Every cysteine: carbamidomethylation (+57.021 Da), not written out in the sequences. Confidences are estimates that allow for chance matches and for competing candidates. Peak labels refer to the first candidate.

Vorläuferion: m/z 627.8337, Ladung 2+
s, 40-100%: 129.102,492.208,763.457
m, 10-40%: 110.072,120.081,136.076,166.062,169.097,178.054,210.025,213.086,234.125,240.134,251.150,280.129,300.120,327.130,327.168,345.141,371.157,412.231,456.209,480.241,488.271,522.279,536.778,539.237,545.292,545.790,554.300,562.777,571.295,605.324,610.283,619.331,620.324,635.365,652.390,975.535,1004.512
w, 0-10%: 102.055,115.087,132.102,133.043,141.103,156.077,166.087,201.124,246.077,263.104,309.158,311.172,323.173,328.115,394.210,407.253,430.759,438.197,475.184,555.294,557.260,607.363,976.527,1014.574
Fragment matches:
imm H: 110.07
imm F: 120.08
y_1: 166.09
internal-PD: 213.09
b_2: 251.15
y_2-NH3: 263.10
y_2: 280.13
internal-PDN: 327.13
b_3: 407.25
b_7++: 430.76
y_4-NH3: 475.18
b_8++: 488.27
y_4: 492.21
b_4: 522.28
b_9-NH3++: 536.78
b_9++: 545.29
y_9-NH3++: 562.78
y_9++: 571.30
a_5: 607.36
b_5: 635.37
b_6: 763.46
b_8: 975.54
y_8: 1004.51
Peptide: IHRDIKPDNF
Match probability: 0.70
Alternatives: LHRDIKPDNF (prob. 0.25)

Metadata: The biological material was derived from Homo sapiens. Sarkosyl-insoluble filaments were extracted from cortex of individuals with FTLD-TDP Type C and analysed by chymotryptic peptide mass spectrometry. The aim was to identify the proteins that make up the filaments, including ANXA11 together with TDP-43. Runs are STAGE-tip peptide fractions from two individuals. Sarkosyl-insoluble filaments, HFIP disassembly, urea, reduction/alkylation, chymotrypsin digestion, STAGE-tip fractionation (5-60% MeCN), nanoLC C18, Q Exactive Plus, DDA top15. Conditions of this sample: material: prefrontal cortex, sarkosyl-insoluble filament extract; clinical group: FTLD-TDP type C; extract: sarkosyl-insoluble, chymotrypsin digest; fraction: 2. The proteins underwent chymotrypsin digestion. These are HCD spectra acquired on Q Exactive Plus.